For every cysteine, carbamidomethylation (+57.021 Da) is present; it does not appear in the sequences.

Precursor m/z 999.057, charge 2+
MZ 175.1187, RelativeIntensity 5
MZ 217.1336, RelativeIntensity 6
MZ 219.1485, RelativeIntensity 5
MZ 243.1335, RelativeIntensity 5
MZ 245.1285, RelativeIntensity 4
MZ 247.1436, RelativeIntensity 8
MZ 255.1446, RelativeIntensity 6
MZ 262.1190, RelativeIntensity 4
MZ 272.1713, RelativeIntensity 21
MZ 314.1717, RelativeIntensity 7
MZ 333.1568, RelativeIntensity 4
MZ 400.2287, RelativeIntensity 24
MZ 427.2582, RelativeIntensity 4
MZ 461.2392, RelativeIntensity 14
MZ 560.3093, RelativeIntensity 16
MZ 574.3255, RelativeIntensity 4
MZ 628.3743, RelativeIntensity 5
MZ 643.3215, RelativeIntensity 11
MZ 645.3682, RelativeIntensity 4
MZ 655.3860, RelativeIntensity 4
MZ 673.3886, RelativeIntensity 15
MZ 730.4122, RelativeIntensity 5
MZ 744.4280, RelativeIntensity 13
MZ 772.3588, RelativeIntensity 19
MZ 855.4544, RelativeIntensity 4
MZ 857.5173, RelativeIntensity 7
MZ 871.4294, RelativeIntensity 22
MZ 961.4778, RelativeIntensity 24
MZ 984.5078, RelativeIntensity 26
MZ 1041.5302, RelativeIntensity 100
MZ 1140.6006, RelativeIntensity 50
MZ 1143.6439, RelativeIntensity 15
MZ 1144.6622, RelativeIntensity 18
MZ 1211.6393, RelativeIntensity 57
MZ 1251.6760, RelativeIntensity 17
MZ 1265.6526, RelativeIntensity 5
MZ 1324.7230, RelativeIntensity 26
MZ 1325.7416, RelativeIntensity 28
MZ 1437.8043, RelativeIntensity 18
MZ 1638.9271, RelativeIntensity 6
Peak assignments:
y(1): 175.12
y(2): 272.17
y(3): 400.23
y(5): 643.32
y(6): 772.36
y(7): 871.43
y(8): 984.51
y(9): 1041.53
y(10): 1140.60
y(11): 1211.64
y(12): 1324.72
y(13): 1437.80
b(2): 247.14
b(5): 560.31
b(6): 673.39
b(8): 857.52
y(2)-NH3: 255.14
b(6)-H2O: 655.39
a(2): 219.15
internal LE: 243.13
internal LEA: 314.17
internal LEAL: 427.26
internal FLEA: 461.24
Peptide: VFLEALLAVGIVEQDQPR, probability 0.99
Mods: none; Molecular formula: C91H149N23O27; Intensity explained: 74%; Backbone bonds with an ion: 13 of 17; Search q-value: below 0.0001; Organism: Bdellovibrio bacteriovorus; Measured neutral mass: 1996.099 Da

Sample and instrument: The proteins underwent trypsin digestion. Fragmentation mode: HCD.